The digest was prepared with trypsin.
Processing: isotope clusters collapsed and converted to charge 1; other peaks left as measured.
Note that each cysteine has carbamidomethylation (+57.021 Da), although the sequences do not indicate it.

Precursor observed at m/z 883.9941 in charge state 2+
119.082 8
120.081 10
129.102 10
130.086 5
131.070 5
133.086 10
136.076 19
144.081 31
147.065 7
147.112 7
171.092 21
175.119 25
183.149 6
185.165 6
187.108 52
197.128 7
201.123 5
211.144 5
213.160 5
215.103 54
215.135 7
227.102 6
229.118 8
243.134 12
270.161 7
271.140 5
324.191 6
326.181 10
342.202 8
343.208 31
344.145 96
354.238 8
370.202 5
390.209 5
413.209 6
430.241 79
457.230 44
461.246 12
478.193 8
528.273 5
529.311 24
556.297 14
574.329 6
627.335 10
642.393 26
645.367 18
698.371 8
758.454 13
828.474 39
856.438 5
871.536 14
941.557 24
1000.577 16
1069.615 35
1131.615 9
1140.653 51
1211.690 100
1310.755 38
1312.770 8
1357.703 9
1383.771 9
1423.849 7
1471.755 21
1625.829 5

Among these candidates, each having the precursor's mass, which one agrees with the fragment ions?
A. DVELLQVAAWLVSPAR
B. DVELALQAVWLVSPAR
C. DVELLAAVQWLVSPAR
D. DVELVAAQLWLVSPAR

D, which is DVELVAAQLWLVSPAR. Matches (b and y ions) = 13 for A, 12 for B, 11 for C and 18 for D.

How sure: 0.99
Labelled peaks: 175.119 [y1]; 343.208 [y3]; 430.241 [y4]; 529.311 [y5]; 642.393 [y6]; 828.474 [y7]; 941.557 [y8]; 1069.615 [y9]; 1140.653 [y10]; 1211.690 [y11]; 1310.755 [y12]; 1423.849 [y13]; 215.103 [b2]; 344.145 [b3]; 457.230 [b4]; 556.297 [b5]; 627.335 [b6]; 698.371 [b7]; 326.181 [y3-NH3]; 187.108 [a2]; 185.165 [int(LV-CO)]; 201.123 [int(VE-CO)]; 213.160 [int(LV)]; 229.118 [int(VE)]; 243.134 [int(EL)]; 271.140 [int(AAQ)]; 324.191 [int(VEL-H2O)]; 342.202 [int(VEL)]